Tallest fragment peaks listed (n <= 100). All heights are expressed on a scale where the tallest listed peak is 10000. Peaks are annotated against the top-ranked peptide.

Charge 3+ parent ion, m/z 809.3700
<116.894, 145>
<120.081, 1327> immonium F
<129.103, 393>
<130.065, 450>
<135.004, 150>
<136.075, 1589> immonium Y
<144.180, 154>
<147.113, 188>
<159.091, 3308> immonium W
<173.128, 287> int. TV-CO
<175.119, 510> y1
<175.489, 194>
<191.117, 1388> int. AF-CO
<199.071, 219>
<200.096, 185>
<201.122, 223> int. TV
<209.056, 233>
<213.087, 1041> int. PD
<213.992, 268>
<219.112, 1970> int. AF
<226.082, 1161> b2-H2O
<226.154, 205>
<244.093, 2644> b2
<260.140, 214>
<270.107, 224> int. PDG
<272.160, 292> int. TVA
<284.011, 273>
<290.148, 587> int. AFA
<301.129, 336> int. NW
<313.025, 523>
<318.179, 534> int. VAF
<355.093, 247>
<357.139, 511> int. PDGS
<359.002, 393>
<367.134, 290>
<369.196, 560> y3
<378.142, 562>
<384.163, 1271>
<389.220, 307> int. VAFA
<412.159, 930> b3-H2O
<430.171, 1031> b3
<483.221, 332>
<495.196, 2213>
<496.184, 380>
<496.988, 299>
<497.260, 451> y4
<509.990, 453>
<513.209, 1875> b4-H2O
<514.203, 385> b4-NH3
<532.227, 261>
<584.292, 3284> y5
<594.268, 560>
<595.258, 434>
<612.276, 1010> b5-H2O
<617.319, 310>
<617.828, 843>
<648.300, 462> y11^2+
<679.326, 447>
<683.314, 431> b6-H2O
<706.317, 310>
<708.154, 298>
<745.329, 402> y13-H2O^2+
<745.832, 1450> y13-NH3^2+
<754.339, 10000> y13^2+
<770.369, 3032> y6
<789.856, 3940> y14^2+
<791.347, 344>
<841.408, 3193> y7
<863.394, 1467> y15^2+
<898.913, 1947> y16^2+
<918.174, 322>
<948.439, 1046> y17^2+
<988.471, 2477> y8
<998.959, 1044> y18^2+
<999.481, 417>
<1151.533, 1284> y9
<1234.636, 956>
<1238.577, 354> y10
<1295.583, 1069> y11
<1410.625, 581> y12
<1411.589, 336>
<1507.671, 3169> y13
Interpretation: ENWTVAFAPDGSYFAWSQGHR
Confidence: 0.99
Chemical formula: C112H148N30O32 | Theoretical neutral mass: 2425.0876 Da | Share of listed intensity explained: 80% | Bonds covered: 18 of 20 | Species: Homo sapiens | Neutral mass: 2425.088 Da | Order not shown by the fragments: E1-N2, G19-H20

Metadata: Sample source (organism): Homo sapiens. Protease for the digest: trypsin. Fragmented by HCD.